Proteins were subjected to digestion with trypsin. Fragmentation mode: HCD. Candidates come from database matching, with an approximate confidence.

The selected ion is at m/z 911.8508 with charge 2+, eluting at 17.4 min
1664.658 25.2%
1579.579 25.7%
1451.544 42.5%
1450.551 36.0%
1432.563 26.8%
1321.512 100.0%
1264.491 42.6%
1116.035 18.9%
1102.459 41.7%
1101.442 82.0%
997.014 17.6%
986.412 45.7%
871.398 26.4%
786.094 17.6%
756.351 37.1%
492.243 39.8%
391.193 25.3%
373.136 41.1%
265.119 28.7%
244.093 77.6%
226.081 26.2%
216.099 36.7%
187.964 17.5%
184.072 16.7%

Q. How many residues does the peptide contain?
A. 15 residues in total.

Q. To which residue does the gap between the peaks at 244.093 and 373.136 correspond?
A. Observed 129.043, residue mass 129.043, matched to glutamate (E).

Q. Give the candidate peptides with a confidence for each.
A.
1. NEEEGYDDDTYTSER | very strong, 99%

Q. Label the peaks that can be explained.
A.
216.10	a2
226.08	b2-H2O
244.09	b2
265.12	TY internal
373.14	b3
391.19	y3
492.24	y4
756.35	y6
986.41	y8
1101.44	y9
1264.49	y10
1321.51	y11
1432.56	y12-H2O
1450.55	y12
1451.54	y12 13C
1579.58	y13

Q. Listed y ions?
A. y3, y4, y6, y8, y9, y10, y11, y12 and y13.

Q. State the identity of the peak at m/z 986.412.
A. Ion: y8. m/z: 986.412. Corresponds to the last 8 residues (DDTYTSER), charge 1+.